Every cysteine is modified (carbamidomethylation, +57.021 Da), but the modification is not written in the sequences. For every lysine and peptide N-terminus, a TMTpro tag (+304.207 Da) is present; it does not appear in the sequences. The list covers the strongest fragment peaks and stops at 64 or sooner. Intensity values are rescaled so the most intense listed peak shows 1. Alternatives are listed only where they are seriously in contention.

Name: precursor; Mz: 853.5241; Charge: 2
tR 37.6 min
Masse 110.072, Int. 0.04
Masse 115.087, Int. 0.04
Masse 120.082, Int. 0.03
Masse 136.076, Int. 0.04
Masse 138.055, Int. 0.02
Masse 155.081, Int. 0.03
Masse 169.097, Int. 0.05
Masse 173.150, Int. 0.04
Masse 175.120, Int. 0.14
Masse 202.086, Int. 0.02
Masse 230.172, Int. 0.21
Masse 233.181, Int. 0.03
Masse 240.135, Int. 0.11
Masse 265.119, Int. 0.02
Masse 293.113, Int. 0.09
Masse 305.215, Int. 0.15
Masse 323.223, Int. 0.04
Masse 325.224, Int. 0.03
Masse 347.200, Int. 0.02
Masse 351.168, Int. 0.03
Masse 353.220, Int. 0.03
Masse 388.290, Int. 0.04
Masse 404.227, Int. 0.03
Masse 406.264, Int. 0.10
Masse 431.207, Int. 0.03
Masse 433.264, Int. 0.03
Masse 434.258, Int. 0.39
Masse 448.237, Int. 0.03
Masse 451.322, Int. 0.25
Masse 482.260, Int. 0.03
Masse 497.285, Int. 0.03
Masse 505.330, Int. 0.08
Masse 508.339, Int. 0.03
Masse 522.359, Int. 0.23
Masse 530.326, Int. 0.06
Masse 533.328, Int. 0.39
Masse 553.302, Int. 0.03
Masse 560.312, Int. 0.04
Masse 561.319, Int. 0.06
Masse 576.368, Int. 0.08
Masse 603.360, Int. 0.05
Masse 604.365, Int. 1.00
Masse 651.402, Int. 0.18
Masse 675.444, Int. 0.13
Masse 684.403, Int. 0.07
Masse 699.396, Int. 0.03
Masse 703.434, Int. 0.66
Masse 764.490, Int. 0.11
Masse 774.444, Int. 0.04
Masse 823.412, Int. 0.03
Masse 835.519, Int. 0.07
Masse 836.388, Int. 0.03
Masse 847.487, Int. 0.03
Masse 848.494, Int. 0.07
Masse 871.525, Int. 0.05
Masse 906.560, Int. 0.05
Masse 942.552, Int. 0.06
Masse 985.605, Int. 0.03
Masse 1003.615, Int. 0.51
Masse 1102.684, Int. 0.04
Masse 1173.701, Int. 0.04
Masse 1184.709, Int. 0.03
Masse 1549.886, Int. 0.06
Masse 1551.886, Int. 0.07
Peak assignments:
604.365 b3+
703.434 b4+
1003.615 y7+
533.328 b2+
434.258 b1+
451.322 y1+
522.359 y2+
651.402 y3+
305.215 whole tag
240.135 PAA internal
764.490 y4+
406.264 a1+
505.330 a2+
576.368 a3+
835.519 y5+
871.525 b6+
906.560 y6+
169.097 PA internal
1102.684 y8+
482.260 PAAIE internal
985.605 y7-H2O+
353.220 PAAI internal
553.302 PAAIEA internal
Assignment: EVAVPAAIEAK 99%
Formula: C65[13C]14H134N14[15N]4O22
Calculated monoisotopic mass: 1705.0271 Da
Matched intensity: 70%
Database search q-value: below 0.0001

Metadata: Sample origin: Mus musculus. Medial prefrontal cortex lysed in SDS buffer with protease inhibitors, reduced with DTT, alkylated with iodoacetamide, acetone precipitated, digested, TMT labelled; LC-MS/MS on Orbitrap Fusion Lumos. Sample details: material: medial prefrontal cortex. Cleaved with trypsin. Spectra from Orbitrap Fusion Lumos.